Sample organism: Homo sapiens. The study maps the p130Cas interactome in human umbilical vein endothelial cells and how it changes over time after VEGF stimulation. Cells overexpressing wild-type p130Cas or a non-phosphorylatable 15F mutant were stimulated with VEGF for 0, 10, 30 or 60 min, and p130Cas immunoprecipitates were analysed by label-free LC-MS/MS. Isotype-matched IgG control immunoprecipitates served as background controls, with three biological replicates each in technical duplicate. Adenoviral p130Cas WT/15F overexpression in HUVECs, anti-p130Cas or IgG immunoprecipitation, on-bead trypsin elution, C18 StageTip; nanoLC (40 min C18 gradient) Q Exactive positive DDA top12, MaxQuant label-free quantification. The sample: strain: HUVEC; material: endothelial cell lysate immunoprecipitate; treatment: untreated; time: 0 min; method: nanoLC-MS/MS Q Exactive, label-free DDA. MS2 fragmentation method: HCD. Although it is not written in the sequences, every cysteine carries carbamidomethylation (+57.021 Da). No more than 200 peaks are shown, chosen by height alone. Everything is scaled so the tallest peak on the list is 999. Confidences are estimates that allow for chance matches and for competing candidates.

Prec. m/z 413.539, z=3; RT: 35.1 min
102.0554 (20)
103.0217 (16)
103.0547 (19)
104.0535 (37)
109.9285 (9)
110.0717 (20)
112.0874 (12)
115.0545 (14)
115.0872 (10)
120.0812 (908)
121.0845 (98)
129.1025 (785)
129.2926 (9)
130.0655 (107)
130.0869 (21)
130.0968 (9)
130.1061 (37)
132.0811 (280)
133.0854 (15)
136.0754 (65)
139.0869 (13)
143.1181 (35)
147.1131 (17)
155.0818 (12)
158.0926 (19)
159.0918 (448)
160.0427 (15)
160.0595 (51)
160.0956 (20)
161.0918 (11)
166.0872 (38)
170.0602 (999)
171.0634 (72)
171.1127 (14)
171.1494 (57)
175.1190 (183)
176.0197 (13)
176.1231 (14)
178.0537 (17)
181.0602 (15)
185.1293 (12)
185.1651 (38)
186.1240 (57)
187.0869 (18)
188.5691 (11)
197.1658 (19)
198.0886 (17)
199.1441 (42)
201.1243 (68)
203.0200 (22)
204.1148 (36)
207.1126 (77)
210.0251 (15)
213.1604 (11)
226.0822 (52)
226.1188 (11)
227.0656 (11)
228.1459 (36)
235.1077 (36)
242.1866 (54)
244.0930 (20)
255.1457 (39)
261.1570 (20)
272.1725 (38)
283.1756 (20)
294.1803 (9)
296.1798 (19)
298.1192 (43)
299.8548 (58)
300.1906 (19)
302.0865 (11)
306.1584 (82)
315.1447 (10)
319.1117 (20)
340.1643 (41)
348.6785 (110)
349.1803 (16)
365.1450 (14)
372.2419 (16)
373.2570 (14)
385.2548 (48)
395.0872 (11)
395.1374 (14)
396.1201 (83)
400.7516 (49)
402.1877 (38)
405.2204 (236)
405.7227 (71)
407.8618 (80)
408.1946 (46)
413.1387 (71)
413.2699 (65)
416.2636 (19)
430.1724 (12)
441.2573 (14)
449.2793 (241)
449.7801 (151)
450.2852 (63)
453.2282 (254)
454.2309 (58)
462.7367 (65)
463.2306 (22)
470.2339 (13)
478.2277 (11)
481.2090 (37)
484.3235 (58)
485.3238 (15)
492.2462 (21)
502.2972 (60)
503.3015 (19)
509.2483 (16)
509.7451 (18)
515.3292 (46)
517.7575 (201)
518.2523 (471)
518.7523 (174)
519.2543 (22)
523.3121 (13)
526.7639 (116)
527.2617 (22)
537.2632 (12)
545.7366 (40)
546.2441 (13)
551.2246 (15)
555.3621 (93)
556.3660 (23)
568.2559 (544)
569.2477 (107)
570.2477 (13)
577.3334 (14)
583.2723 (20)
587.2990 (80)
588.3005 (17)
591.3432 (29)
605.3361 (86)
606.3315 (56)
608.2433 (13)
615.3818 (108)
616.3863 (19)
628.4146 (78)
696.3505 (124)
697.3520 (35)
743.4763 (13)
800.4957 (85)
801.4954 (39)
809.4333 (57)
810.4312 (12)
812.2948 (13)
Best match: WQDLKDFMR
Estimated probability: 0.99
Alternative assignments: n/a
Modifications: none
Calculated monoisotopic mass: 1237.5914 Da
Residues whose order the peaks leave open: none
Fragment ions: {"104.0535": "M immonium", "112.0874": "R-NH3 immonium", "120.0812": "F immonium", "121.0845": "F immonium M+1", "158.0926": "y1-NH3", "159.0918": "W immonium", "160.0956": "W immonium M+1", "175.1190": "y1", "176.1231": "y1 M+1", "242.1866": "int. LK", "244.0930": "int. QD", "298.1192": "b2-NH3", "306.1584": "y2", "315.1447": "b2", "340.1643": "y5-NH3²⁺", "348.6785": "y5²⁺", "349.1803": "y5²⁺ M+1", "405.2204": "y6²⁺", "405.7227": "y6²⁺ M+1", "407.8618": "precursor-NH3³⁺", "408.1946": "precursor-NH3³⁺ M+1", "430.1724": "b3", "453.2282": "y3", "454.2309": "y3 M+1", "462.7367": "y7²⁺", "517.7575": "y8-H2O²⁺", "518.2523": "y8-NH3²⁺", "518.7523": "y8-NH3²⁺ M+1", "519.2543": "y8-NH3²⁺ M+2", "526.7639": "y8²⁺", "527.2617": "y8²⁺ M+1", "551.2246": "y4-NH3", "568.2559": "y4", "696.3505": "y5", "697.3520": "y5 M+1", "809.4333": "y6", "810.4312": "y6 M+1"}
Probable co-eluting peptide: KFESLFPGKLEVVR (4+, m/z 412.99): y3 373.2570, b4 492.2462, y4 502.2972, y5 615.3818, y6 743.4763, y7 800.4957